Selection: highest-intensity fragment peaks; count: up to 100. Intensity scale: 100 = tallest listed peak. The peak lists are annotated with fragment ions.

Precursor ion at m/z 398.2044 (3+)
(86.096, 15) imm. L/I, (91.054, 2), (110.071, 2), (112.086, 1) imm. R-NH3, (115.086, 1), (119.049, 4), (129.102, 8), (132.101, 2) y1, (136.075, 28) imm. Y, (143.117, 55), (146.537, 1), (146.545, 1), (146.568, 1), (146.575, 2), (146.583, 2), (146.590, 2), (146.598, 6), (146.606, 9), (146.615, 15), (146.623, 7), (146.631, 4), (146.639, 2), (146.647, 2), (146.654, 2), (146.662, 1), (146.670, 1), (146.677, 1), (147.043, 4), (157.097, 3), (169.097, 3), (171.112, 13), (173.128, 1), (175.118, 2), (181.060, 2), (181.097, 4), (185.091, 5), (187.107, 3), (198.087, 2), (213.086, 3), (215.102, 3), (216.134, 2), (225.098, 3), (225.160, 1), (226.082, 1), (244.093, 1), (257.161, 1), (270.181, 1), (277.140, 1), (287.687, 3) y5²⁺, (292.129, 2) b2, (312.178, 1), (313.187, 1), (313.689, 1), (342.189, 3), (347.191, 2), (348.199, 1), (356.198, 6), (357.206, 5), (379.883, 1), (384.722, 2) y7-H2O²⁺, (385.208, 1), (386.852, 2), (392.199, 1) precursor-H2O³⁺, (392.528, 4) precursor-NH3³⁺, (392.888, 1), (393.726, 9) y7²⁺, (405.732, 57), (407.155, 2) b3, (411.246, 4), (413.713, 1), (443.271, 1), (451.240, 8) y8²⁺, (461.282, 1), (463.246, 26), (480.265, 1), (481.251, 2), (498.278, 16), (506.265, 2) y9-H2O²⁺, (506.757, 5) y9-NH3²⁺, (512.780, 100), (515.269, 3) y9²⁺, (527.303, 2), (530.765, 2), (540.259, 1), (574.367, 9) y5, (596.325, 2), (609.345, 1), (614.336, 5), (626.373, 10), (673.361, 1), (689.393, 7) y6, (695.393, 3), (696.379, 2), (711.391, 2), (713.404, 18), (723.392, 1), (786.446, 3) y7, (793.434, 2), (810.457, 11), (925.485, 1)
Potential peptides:
  YQDPDGTRKL | 99%
Precursor mass error: +2.5 ppm
Matched intensity: 18%
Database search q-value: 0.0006
From protein: CCR4-NOT transcription complex subunit 6-like (CNOT6L, Q96LI5)
Protein positions: 145-154
Further peaks fit a co-eluting peptide: GIVDPSKSHRV, charge 3, m/z 398.89; its peaks: 171.112 is b2, 270.181 is b3, 385.208 is b4, 411.246 is y3, 498.278 is y4, 626.373 is y5, 713.404 is y6, 810.457 is y7, 925.485 is y8

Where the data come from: The sample material stems from Homo sapiens. Sample conditions: run type: fraction series; strain: SK-N-MC expressing HLA-A*02:01; material: cells; health: Ewing sarcoma; treatment: interferon gamma; dose: 100 IU/mL; time: 24 h; extract: HLA class I peptides (bb7.2 immunoprecipitation); fraction: 1. Which protease was used? None; the peptides were measured undigested. Fragment spectra were generated by HCD and measured on Orbitrap Fusion.